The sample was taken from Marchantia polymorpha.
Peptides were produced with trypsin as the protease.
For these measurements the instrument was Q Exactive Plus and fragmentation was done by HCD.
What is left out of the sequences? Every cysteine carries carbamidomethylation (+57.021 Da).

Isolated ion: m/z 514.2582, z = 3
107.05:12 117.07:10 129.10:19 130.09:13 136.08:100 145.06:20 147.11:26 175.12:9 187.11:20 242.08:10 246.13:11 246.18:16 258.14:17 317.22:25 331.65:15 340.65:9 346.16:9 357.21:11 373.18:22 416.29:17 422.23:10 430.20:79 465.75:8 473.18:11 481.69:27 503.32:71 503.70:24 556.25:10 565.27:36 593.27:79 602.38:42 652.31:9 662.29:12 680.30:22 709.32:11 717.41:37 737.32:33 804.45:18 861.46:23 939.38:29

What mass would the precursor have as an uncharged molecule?
Result 1539.753 Da; calc: (m/z − 1.00728) × 3.

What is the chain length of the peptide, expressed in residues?
15 residues long.

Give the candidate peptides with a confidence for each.
RTDGYSGSDVSVAVK (prob. 99%)

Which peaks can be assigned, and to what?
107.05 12 ?
117.07 10 int(SG-CO)
129.10 19 y1-H2O
130.09 13 y1-NH3
136.08 100 Y immonium
145.06 20 int(SG)
147.11 26 y1
175.12 9 ?
187.11 20 int(VS)
242.08 10 ?
246.13 11 ?
246.18 16 y2
258.14 17 int(SVA)
317.22 25 y3
331.65 15 b6-H2O++
340.65 9 b6++
346.16 9 ?
357.21 11 int(VSVA)
373.18 22 b3
416.29 17 y4
422.23 10 y9-H2O++
430.20 79 b4
465.75 8 y10-H2O++
473.18 11 ?
481.69 27 ?
503.32 71 y5
503.70 24 ?
556.25 10 ?
565.27 36 a5
593.27 79 b5
602.38 42 y6
652.31 9 a6
662.29 12 b6-H2O
680.30 22 b6
709.32 11 a7
717.41 37 y7
737.32 33 b7
804.45 18 y8
861.46 23 y9
939.38 29 b9

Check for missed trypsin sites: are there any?
1 (after R1).

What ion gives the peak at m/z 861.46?
The annotation at m/z 861.46 is y9, which stands for the last 9 residues (GSDVSVAVK), charge 1+.

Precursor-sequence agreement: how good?
Error in ppm: -0.1 (calculated m/z 514.2582).

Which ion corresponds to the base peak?
The peak at m/z 136.08 comes from Y immonium, that is, the immonium ion of tyrosine.